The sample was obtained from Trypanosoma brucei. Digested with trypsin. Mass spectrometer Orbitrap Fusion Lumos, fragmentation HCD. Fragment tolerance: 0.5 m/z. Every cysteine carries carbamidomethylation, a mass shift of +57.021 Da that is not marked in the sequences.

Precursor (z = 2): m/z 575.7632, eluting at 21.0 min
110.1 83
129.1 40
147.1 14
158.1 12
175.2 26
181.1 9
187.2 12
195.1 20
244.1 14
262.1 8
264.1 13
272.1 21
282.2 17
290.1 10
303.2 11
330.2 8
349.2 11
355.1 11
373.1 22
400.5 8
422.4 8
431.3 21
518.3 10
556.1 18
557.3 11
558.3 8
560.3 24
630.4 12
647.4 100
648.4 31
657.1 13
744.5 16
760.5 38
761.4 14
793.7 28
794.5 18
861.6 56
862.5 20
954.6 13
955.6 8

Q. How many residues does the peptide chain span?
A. Its length is 9 residues.

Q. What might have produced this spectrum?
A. ECTLSEQQR
Confidence: 0.99

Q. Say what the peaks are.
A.
* 647.4 = y5
* 861.6 = y7
* 760.5 = y6
* 648.4 = y5 iso1
* 175.2 = y1
* 560.3 = y4
* 373.1 = b3-H2O
* 431.3 = y3
* 272.1 = b2-H2O
* 862.5 = y7 iso1
* 761.4 = y6 iso1
* 158.1 = y1-NH3
* 630.4 = y5-NH3
* 303.2 = y2
* 290.1 = b2
* 262.1 = a2

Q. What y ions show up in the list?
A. y1, y2, y3, y4, y5, y6 and y7.

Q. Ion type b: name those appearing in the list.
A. b2.

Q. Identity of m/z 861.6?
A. That's y7 at m/z 861.6, in other words the last 7 residues (TLSEQQR), charge 1+.